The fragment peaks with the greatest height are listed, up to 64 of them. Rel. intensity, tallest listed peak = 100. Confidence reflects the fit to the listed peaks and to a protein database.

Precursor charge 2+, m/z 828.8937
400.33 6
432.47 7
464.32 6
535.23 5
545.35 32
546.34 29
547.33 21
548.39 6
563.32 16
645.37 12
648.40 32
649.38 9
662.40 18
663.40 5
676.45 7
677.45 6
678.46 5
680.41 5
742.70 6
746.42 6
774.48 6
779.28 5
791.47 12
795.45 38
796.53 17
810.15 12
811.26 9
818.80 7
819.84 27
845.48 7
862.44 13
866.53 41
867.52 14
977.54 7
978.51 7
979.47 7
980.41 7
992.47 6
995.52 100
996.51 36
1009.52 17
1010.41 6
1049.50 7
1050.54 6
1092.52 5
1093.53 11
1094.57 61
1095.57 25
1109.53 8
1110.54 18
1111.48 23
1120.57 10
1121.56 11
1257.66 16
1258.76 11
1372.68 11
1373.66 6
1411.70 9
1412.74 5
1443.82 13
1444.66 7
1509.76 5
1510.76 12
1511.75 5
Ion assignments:
mz,ion
432.47,y4
547.33,y5 +N[Deamidated]
648.40,y6 +T
795.45,y7 +F
866.53,y8 +A
995.52,y9 +E
1094.57,y10 +V
1257.66,y11 +Y
1372.68,y12 +D
1443.82,y13 +A
400.33,b4
563.32,b5 +Y
662.40,b6 +V
791.47,b7 +E
862.44,b8 +A
1009.52,b9 +F
1110.54,b10 +T
1411.70,b13 +N[Deamidated]GE
1510.76,b14 +V
977.54,y9-H2O
978.51,y9-NH3
545.35,b5-H2O
645.37,b6-NH3
774.48,b7-NH3
845.48,b8-NH3
992.47,b9-NH3
1092.52,b10-H2O
1093.53,b10-NH3
535.23,a5
819.84,prec-H2O²⁺
548.39,y5 isotope
649.38,y6 isotope
663.40,b6 isotope
796.53,y7 isotope
867.52,y8 isotope
996.51,y9 isotope
1010.41,b9 isotope
1095.57,y10 isotope
1258.76,y11 isotope
1373.66,y12 isotope
1412.74,b13 isotope
1444.66,y13 isotope
1511.75,b14 isotope
Plausible peptides:
- VNADYVEAFTN[Deamidated]GEVK (very likely)
Neutral mass: 1655.773 Da
Residues whose order the peaks leave open: V1-N2, G12-E13

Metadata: Species listed for the study: Bathymodiolus thermophilus and Bathymodiolus azoricus. The sample: material: gill tissue. Peptides were generated by digestion with trypsin. Fragment tolerance: 0.5 m/z.